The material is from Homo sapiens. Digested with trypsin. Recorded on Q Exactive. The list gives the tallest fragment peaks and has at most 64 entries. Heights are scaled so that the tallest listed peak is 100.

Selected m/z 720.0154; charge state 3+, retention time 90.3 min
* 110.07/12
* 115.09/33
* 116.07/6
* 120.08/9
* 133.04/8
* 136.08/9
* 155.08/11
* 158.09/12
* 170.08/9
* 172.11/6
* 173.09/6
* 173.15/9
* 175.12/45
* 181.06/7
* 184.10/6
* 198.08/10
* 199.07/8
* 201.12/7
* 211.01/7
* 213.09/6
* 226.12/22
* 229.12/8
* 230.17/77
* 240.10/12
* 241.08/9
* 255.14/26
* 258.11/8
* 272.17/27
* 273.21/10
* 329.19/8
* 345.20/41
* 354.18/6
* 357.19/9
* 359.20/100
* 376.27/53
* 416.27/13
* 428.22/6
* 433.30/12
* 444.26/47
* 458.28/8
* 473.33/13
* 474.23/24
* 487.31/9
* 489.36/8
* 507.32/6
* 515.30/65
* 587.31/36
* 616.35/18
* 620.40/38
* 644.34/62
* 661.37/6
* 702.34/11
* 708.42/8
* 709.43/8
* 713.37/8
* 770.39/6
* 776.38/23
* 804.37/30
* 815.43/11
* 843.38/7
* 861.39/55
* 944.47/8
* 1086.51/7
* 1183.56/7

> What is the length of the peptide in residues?
A total of 17 residues.

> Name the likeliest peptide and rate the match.
(tmt)-DVAEC(cam)GPQQELDLN(deam)SPR [99%]

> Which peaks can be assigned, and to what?
immonium C(cam) (133.04) | int GP (155.08) | y1-NH3 (158.09) | y1 (175.12) | int LD-CO (201.12) | int PQ (226.12) | int LD (229.12) | whole tag (230.17) | int QE-H2O (240.10) | y2-NH3 (255.14) | int QE (258.11) | y2 (272.17) | b1 (345.20) | int PQQ (354.18) | y3 (359.20) | a2 (416.27) | b2 (444.26) | y4 (474.23) | a3 (487.31) | b3 (515.30) | y5 (587.31) | a4 (616.35) | b4 (644.34) | y6 (702.34) | a5 (776.38) | b5 (804.37) | y7 (815.43) | b6-H2O (843.38) | b6 (861.39) | y8 (944.47) | b8 (1086.51) | y10-NH3 (1183.56)